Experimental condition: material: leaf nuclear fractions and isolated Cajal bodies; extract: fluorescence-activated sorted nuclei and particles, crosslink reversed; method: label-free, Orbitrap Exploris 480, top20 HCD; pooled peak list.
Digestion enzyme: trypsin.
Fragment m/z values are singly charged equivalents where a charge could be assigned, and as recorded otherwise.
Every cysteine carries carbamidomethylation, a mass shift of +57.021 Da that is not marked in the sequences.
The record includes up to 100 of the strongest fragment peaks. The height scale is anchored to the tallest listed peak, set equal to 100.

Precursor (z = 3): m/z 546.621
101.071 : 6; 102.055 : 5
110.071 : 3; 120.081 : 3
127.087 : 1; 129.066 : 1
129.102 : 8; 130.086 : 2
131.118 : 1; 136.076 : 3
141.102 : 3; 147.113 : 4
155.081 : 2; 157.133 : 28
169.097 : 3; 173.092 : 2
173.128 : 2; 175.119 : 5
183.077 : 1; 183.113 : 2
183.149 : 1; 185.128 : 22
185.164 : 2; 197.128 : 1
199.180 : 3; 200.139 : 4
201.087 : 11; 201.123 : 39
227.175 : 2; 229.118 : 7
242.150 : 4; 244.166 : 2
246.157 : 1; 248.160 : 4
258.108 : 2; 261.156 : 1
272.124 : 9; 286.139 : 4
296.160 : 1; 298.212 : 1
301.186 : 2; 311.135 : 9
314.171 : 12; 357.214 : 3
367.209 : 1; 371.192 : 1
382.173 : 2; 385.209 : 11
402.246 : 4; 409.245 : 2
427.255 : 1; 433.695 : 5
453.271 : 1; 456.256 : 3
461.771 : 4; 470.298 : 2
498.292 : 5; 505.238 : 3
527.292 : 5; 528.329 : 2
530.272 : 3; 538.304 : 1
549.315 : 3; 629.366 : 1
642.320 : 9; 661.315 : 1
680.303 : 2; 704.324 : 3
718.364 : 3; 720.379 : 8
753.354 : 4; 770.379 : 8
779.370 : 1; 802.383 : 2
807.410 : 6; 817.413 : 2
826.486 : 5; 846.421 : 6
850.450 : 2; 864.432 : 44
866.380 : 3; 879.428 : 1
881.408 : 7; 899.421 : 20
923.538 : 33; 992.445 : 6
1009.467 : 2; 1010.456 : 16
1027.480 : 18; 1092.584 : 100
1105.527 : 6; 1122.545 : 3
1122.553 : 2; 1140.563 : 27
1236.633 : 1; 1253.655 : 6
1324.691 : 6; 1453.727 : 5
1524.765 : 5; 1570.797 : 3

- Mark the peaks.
  147.113 -> y1 +K, 248.160 -> y2 +T, 456.256 -> y4 +AH, 527.292 -> y5 +A, 642.320 -> y6 +D, 770.379 -> y7 +Q, 899.421 -> y8 +E, 1027.480 -> y9 +Q, 1140.563 -> y10 +L, 1324.691 -> y12 +AI, 1453.727 -> y13 +E, 1524.765 -> y14 +A, 185.128 -> b2 +LA, 314.171 -> b3 +E, 385.209 -> b4 +A, 498.292 -> b5 +I, 129.102 -> y1-H2O, 130.086 -> y1-NH3, 367.209 -> y3-H2O, 753.354 -> y7-NH3, 881.408 -> y8-H2O, 1009.467 -> y9-H2O, 1010.456 -> y9-NH3, 505.238 -> y9-H2O++, 1122.553 -> y10-H2O, 718.364 -> y13-H2O++, 296.160 -> b3-H2O, 157.133 -> a2, 357.214 -> a4, 470.298 -> a5, 258.108 -> internal-DAA, 272.124 -> internal-AEA, 298.212 -> internal-AIL, 371.192 -> internal-LQE, 427.255 -> internal-EAIL, 101.071 -> imm(Q), 102.055 -> imm(E), 110.071 -> imm(H)

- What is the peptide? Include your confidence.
    LAEAILQEQDAAHTK (99%)

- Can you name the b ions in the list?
  b2, b3, b4 and b5.